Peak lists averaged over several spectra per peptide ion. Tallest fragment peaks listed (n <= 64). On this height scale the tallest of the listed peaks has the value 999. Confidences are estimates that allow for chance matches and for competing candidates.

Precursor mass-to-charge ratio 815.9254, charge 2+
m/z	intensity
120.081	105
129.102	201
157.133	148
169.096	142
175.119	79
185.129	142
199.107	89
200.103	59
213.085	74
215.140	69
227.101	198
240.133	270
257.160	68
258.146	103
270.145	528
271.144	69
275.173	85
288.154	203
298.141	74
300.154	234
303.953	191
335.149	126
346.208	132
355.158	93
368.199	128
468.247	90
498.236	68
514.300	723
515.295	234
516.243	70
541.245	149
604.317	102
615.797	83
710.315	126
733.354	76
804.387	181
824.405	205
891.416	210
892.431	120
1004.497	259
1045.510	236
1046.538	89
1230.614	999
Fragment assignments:
mz,ion
175.12,y1
604.32,y5
733.35,y6
804.39,y7
891.42,y8
1004.50,y9
1230.61,y11
615.80,y11^2
288.15,b3
516.24,y4-NH3
270.15,b3-H2O
120.08,F immonium
271.14,b3-H2O isotope
892.43,y8 isotope
ID: SSLLPELSAEANPFR
Match probability: 0.99
Share of listed intensity explained: 40% | Taxon: Escherichia coli | Order not fixed by the main ion series: S1-L3, P5-E6, A11-F14

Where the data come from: The sample material stems from Escherichia coli. Fragmentation mode: HCD.